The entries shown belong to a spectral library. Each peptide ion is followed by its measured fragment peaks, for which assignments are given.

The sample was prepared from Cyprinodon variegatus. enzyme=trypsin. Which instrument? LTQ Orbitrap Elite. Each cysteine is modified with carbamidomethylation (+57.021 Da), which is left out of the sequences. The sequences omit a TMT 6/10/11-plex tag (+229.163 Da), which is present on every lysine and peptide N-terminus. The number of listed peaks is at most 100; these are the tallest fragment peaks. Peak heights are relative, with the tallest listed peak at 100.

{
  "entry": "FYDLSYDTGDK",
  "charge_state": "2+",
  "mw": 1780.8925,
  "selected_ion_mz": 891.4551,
  "peakList": [[110.07, 1], [114.76, 1], [118.26, 1], [120.08, 3, "Imm-F"], [136.08, 5, "Imm-Y"], [145.24, 1], [145.41, 1], [156.12, 1], [159.09, 1], [161.08, 1], [173.15, 6], [176.16, 2], [180.75, 1], [185.24, 1], [186.15, 9], [188.16, 7], [201.12, 2], [207.11, 1], [221.11, 1], [221.16, 1], [223.11, 1], [229.17, 3], [229.19, 2], [230.17, 93, "cleaved tag"], [248.02, 1], [248.64, 1], [251.25, 67], [253.24, 97], [255.25, 100], [255.26, 66], [257.25, 44], [257.27, 34], [259.27, 29], [272.26, 1], [274.31, 1], [279.10, 2], [323.19, 1], [330.27, 2], [334.19, 2], [340.75, 1], [349.24, 12, "a1"], [349.30, 3], [360.10, 1], [362.14, 2], [375.27, 3], [376.28, 21, "y1"], [377.24, 24, "b1"], [390.71, 2], [415.71, 1], [429.09, 9], [442.27, 2], [444.57, 5], [465.87, 2], [489.35, 1], [491.30, 2, "y2"], [495.43, 2], [512.31, 4, "a2"], [522.43, 2], [527.32, 1], [540.30, 6, "b2"], [548.32, 6, "y3"], [557.33, 2], [559.52, 1], [583.34, 2], [649.37, 16, "y4"], [654.33, 3], [655.33, 54, "b3"], [740.41, 2, "a4"], [764.39, 5, "y5"], [768.41, 8, "b4"], [805.55, 2], [809.45, 2], [837.16, 2], [837.42, 3, "b5-H2O"], [855.44, 8, "b5"], [860.38, 2], [922.01, 2], [927.46, 4, "y6"], [970.15, 2], [979.44, 3], [1008.53, 8], [1014.49, 5, "y7"], [1127.57, 2, "y8"], [1133.53, 10, "b7"], [1150.47, 2], [1176.08, 2], [1320.44, 2], [1371.41, 3], [1393.58, 2], [1402.77, 2], [1407.62, 4], [1548.89, 4], [1580.16, 2], [1610.56, 3], [1610.76, 3], [1626.77, 5], [1645.75, 3]]
}
Certainty: 0.99

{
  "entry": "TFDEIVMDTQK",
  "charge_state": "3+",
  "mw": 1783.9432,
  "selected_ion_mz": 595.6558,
  "peakList": [[100.80, 2], [102.05, 3, "Imm-E"], [103.53, 2], [104.05, 5, "Imm-M"], [104.78, 2], [106.17, 2], [107.97, 2], [116.70, 3], [120.08, 6, "Imm-F"], [121.19, 2], [121.90, 2], [135.18, 2], [135.53, 2], [140.82, 2], [146.34, 2], [146.58, 2], [147.84, 2], [149.88, 2], [151.86, 2], [159.47, 2], [176.48, 2], [178.44, 2], [190.11, 2], [203.12, 2], [210.99, 2], [219.08, 4], [227.89, 3], [230.14, 2], [230.17, 29, "cleaved tag"], [241.72, 2], [243.67, 4], [251.03, 2], [252.58, 3], [253.24, 30], [255.25, 35], [255.26, 14], [257.26, 19], [257.27, 19], [261.27, 11], [278.79, 2], [286.34, 3], [303.22, 2, "a1"], [331.22, 6, "b1"], [351.70, 5, "y4-H2O^2"], [376.28, 36, "y1"], [378.13, 3], [388.20, 4], [388.39, 11], [406.51, 3], [424.04, 3], [429.09, 13], [432.95, 3], [453.92, 3], [461.60, 3], [478.29, 6, "b2"], [480.41, 3], [486.32, 4, "y2-H2O"], [487.31, 4, "y2-NH3"], [498.02, 3], [503.40, 3], [504.33, 19, "y2"], [556.67, 3], [592.31, 4], [593.31, 59, "b3"], [605.38, 17, "y3"], [646.32, 3], [646.50, 3], [659.27, 4], [663.39, 4], [694.36, 27, "a4"], [699.91, 4], [702.40, 6, "y4-H2O"], [720.41, 18, "y4"], [721.36, 3], [722.36, 100, "b4"], [746.41, 5], [789.43, 5], [807.33, 4], [807.44, 16, "a5"], [833.44, 6, "y5-H2O"], [835.44, 32, "b5"], [851.44, 7, "y5"], [868.08, 4], [906.51, 4], [934.50, 11, "b6"], [1214.12, 5], [1220.94, 5], [1232.11, 5], [1301.87, 5], [1438.01, 6], [1482.98, 6]]
}
Certainty: 0.99